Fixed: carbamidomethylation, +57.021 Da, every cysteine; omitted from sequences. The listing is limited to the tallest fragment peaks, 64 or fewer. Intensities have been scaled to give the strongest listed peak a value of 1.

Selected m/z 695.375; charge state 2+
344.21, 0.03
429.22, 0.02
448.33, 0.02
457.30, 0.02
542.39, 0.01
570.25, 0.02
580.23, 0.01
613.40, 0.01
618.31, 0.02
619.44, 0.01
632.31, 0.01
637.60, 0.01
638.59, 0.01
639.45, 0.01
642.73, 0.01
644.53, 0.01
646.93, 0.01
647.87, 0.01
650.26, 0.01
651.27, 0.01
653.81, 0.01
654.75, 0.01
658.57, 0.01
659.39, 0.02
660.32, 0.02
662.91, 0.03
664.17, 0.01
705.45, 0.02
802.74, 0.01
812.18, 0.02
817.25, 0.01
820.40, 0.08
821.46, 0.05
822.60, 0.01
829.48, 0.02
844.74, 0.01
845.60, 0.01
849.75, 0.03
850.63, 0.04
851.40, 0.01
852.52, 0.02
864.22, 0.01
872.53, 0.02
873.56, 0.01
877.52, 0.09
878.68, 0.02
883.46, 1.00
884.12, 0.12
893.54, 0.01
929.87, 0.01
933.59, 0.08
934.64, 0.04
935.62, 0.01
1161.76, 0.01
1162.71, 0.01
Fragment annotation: b3 = 344.21, y4 = 448.33, b4 = 457.30, b5 = 570.25, y8 = 820.40, y8 M+1 = 821.46, y9 = 933.59, y9 M+1 = 934.64
Possible peptides:
* IDDILDSGITLSK [0.90]
Modifications: none | Elemental formula: C60H104N14O23 | Explained intensity: 16% | Bond coverage: 4 of 12 | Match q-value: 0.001 | From protein: Hypoxanthine phosphoribosyltransferase (hpt, Q601T4) | Organism: Mesomycoplasma hyopneumoniae | Precursor neutral mass: 1388.735 Da | Termini: one end was not made by the enzyme | Order not shown by the fragments: I1-D3, D6-I9, T10-K13

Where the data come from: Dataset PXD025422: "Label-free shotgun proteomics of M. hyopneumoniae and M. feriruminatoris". Organisms in this study: Mesomycoplasma hyopneumoniae 232 and Mycoplasma feriruminatoris. Washed cell pellets lysed in urea or SDS (FASP) buffer, reduced, alkylated, digested with Lys-C then trypsin, C18 desalted; nanoLC C18 120 min gradient on LTQ-Orbitrap Velos Pro, positive DDA top-20 CID. Conditions of this sample: strain: 232; material: cells; medium: Hayflick medium without glucose with 0.5% sodium pyruvate; time: 48 h growth. For digestion, trypsin was used. Data were collected with CID fragmentation on LTQ Orbitrap Velos. Fragment m/z values are accurate only to about 0.5.